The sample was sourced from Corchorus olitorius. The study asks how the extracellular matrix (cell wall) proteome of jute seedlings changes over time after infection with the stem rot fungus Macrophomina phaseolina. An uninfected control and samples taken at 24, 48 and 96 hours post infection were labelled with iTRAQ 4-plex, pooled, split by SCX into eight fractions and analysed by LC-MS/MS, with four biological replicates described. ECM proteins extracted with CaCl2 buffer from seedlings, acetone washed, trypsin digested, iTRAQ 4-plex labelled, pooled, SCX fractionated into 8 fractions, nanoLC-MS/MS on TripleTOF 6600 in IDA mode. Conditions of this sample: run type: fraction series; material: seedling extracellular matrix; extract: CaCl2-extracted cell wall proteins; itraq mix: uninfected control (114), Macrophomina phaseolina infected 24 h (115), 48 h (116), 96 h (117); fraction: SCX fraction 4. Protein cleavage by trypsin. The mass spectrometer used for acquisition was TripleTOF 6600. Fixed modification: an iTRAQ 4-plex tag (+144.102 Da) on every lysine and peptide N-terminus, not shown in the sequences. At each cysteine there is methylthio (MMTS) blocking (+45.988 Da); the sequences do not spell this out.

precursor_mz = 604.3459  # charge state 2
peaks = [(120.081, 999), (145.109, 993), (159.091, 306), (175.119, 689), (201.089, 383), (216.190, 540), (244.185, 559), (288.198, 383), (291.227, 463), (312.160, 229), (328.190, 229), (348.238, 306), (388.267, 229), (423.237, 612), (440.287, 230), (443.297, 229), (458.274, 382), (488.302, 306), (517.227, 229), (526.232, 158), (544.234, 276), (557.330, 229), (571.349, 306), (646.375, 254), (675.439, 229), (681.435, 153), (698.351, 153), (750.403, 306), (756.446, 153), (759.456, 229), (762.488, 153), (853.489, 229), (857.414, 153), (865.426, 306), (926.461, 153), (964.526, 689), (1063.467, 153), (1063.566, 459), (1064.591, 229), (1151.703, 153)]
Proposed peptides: {"VVDIVDTFR": "99%"}
Molecular formula: C52[13C]3H90N13[15N]O16; Calculated monoisotopic mass: 1206.6730 Da; Precursor error: +3.5 ppm; Bond coverage: 6 of 8; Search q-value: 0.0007; Stretches of unproven order: V5-D6, T7-F8
Fragment annotation: 175.119 y1+ +R | 423.237 y3+ +TF | 750.403 y6+ +IVD | 865.426 y7+ +D | 964.526 y8+ +V | 458.274 b3+ +VVD | 571.349 b4+ +I | 328.190 internal VDI | 120.081 Imm-F | 145.109 cleaved tag